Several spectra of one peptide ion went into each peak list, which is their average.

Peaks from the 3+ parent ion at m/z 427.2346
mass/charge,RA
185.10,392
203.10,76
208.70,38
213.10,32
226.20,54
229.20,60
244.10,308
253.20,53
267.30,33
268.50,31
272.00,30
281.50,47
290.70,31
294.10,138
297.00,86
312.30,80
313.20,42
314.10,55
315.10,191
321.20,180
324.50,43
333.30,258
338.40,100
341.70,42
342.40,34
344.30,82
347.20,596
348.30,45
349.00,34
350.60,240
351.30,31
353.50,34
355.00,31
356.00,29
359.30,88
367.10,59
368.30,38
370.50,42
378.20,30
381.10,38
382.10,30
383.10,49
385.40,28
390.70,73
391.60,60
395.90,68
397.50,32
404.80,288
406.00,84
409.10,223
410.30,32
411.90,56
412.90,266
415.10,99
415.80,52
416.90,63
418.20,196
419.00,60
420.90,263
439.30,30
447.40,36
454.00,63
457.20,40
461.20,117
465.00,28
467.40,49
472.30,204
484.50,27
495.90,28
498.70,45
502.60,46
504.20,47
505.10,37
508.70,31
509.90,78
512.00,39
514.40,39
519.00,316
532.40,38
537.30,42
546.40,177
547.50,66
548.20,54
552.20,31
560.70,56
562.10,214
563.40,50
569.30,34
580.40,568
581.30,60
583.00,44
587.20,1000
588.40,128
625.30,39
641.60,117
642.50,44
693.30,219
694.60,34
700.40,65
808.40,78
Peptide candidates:
1) DHITLLDLDPK	firm
Mods: none
Formula: C57H94N14O19
Bond coverage: 5 of 10
Source protein: Inositol-pentakisphosphate 2-kinase (ipk1, Q9USK0)
Position in protein: 591-601
Organism: Schizosaccharomyces pombe
Order taken from the database: D1-L5, P10-K11
Peak identities:
244.10	y2
472.30	y4
587.20	y5
294.10	y5^2
700.40	y6
350.60	y6^2
580.40	b5
693.30	b6
347.20	b6^2
808.40	b7
404.80	b7^2
461.20	b8^2
519.00	b9^2
581.30	b5 13C

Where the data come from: Sample species: Schizosaccharomyces pombe. Frag. method: CID. Expect fragment mass errors of up to 0.5 m/z.